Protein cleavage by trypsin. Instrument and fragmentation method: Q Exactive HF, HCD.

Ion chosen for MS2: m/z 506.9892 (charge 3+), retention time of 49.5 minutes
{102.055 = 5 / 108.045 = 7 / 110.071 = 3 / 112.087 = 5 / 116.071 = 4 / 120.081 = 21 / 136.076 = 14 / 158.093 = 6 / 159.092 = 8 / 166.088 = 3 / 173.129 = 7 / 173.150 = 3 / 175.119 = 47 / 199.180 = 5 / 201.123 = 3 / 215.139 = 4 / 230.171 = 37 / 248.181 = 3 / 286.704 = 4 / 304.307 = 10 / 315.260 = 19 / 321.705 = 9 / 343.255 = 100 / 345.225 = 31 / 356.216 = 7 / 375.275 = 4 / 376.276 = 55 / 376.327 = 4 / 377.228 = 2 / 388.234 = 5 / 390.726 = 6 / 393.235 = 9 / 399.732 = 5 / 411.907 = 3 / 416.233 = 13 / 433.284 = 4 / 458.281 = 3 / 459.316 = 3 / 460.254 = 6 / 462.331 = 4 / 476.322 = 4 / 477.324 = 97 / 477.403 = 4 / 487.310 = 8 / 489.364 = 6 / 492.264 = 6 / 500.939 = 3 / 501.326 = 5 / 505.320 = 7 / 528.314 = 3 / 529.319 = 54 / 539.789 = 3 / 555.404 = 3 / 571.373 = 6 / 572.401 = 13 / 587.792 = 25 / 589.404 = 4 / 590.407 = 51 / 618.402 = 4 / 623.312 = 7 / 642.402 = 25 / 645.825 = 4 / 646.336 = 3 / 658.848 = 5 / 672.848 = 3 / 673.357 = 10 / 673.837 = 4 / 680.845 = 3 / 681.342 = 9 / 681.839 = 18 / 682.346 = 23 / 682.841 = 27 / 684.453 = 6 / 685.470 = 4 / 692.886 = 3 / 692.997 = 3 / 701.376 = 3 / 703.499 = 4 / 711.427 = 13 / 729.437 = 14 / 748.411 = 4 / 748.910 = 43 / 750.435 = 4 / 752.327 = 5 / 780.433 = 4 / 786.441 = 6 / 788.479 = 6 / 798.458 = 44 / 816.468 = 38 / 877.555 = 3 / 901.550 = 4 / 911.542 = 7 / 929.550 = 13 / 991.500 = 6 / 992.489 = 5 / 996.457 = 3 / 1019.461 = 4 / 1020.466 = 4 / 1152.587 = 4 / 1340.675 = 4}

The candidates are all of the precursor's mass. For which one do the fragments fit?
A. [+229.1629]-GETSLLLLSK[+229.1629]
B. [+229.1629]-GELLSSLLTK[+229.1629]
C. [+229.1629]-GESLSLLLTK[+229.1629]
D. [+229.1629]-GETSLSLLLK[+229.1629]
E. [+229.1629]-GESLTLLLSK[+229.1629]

B.

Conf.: 0.99
Labelled peaks:
102.055 E immonium
230.171 cleaved tag
286.704 y3-H2O^2
356.216 internal ELL
376.276 y1
416.233 b2
459.316 y2-H2O
477.324 y2
487.310 y7-NH3^2
501.326 a3
529.319 b3
572.401 y3-H2O
590.407 y3
642.402 b4
703.499 y4
711.427 b5-H2O
729.437 b5
798.458 b6-H2O
816.468 b6
877.555 y6
901.550 a7
911.542 b7-H2O
929.550 b7